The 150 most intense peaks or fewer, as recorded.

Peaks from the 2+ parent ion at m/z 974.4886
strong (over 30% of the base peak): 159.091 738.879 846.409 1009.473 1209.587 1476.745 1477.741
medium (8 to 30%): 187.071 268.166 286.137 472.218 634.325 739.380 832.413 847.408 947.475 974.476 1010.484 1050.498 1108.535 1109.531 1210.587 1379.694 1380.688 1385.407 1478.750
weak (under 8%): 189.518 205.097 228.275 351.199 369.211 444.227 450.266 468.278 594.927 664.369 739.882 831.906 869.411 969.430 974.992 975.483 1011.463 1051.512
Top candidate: GEVWPGLTVYPDFTNPR 99%
Mods: none; Calculated mass: 1946.9527 Da; Protein match: Sucrase-isomaltase, intestinal (Sis, F8VQM5); Order not shown by the fragments: G1-E2, G6-L7, P11-D12, F13-R17
Identified fragments: imm. W (159.091), b2 (187.071), int(PGL) (268.166), b3 (286.137), int(PGLT) (369.211), int(PGLTV) (468.278), b4 (472.218), y5 (634.325), y13++ (738.879), y13++ 13C (739.380), y13++ 13C2 (739.882), y14++ (831.906), y7 (846.409), y7 13C (847.408), parent++ (974.476), y8 (1009.473), y8 13C (1010.484), y9 (1108.535), y9 13C (1109.531), y10 (1209.587), y10 13C (1210.587), y12 (1379.694), y12 13C (1380.688), y13 (1476.745), y13 13C (1477.741), y13 13C2 (1478.750)

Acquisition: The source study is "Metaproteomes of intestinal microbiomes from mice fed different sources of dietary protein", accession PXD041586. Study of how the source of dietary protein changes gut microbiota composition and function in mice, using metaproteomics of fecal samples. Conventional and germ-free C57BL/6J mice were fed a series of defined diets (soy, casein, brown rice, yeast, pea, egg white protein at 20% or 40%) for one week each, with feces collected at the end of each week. Recorded for this sample: strain: C57BL/6J; material: feces; treatment: 20% casein protein diet. Protease: trypsin. MS instrument: Q Exactive HF | fragmentation: HCD.